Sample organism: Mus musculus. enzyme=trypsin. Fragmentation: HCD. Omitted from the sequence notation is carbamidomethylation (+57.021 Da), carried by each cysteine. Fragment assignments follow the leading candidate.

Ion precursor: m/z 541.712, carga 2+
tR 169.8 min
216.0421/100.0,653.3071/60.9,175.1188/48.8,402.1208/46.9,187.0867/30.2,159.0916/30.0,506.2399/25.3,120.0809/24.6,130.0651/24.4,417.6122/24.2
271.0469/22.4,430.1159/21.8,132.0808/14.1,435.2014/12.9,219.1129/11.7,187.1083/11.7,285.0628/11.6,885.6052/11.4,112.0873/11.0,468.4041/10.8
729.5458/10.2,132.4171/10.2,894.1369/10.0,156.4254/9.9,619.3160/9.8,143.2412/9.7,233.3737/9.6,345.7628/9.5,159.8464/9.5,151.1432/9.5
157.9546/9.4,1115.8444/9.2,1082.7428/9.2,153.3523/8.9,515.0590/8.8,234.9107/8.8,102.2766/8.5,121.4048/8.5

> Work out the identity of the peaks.
175.1188 (y1) | 435.2014 (y3) | 506.2399 (y4) | 653.3071 (y5) | 430.1159 (b2) | 216.0421 (a1) | 402.1208 (a2) | 219.1129 (internal FA) | 112.0873 (Imm-R-NH3) | 120.0809 (Imm-F) | 159.0916 (Imm-W)

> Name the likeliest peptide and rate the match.
1. Y(ph)WFAMER - high, 95%

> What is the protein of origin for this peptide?
V-type proton ATPase subunit S1 (Atp6ap1, Q9R1Q9), residues 332 to 338.

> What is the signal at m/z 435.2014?
The peak at m/z 435.2014 is y3: the last 3 residues (MER), charge 1+.

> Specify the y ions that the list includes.
y1, y3, y4 and y5.

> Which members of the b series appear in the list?
b2.